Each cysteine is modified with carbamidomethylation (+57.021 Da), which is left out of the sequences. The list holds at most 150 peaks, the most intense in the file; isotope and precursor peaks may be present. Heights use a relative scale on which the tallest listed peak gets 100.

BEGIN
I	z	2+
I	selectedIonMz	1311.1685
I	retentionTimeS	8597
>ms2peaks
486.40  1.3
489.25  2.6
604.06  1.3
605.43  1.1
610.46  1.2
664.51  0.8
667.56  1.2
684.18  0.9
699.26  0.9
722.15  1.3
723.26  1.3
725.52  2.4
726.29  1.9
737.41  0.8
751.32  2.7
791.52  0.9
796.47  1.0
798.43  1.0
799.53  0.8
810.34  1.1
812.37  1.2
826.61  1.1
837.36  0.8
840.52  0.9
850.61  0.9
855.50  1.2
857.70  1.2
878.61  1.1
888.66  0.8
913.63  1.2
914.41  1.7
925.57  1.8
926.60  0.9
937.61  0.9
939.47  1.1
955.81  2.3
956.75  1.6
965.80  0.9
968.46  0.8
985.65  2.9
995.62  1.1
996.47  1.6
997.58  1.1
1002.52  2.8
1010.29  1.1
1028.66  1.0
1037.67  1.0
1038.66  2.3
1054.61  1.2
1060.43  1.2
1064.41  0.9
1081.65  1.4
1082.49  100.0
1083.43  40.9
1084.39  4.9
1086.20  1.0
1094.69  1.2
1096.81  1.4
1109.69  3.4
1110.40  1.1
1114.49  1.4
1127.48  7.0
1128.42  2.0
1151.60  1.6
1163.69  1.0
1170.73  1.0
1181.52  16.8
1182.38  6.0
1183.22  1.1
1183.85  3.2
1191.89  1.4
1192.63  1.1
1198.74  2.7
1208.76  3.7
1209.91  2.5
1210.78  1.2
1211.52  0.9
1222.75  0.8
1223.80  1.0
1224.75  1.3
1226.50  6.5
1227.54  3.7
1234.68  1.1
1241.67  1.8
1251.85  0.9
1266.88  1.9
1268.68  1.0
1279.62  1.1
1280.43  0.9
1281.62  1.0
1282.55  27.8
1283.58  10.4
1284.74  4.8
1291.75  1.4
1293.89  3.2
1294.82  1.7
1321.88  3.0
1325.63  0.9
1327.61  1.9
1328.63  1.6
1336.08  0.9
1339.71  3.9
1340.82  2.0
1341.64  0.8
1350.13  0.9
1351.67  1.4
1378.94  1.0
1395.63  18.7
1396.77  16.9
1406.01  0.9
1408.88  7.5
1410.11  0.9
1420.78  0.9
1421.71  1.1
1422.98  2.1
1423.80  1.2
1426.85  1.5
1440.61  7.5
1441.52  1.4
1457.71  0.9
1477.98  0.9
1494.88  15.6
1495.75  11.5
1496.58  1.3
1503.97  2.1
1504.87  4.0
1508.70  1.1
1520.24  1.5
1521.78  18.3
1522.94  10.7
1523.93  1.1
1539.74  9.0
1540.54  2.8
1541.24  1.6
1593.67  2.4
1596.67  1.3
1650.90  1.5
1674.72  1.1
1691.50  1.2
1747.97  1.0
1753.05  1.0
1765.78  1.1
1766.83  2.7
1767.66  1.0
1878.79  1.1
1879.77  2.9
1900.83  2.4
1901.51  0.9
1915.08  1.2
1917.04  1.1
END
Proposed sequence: ATEALAGELDGVVITVPAYFDDAQR, very strong
Mods: none
Formula: C116H181N29O40
Calculated monoisotopic mass: 2620.3021 Da
Matched intensity: 65%
Backbone bonds with an ion: 8 of 24
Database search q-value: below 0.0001
Source protein: Chaperone protein HscA (hscA, P0A6Z2)
Taxon: Escherichia coli
Neutral mass: 2620.322 Da
Order taken from the database: A1-G11, P17-Y19, F20-D21, D22-R25
Labelled peaks: {"489.25": "y4+", "751.32": "y6+", "1082.49": "y9+", "1083.43": "y9+ M+1", "1127.48": "b12+", "1128.42": "b12+ M+1", "1181.52": "y10+", "1182.38": "y10+ M+1", "1226.50": "b13+", "1227.54": "b13+ M+1", "1282.55": "y11+", "1283.58": "y11+ M+1", "1339.71": "b14+", "1340.82": "b14+ M+1", "1395.63": "y12+", "1396.77": "y12+ M+1", "1440.61": "b15+", "1441.52": "b15+ M+1", "1494.88": "y13+", "1495.75": "y13+ M+1", "1521.78": "b16-H2O+", "1522.94": "b16-H2O+ M+1", "1539.74": "b16+", "1540.54": "b16+ M+1", "1593.67": "y14+"}

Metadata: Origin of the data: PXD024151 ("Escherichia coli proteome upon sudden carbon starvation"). The sample comes from Escherichia coli. For digestion, trypsin was used. Run on LTQ Orbitrap Elite, fragmented with CID. Fragments were measured at unit resolution, so match them within 0.5 m/z.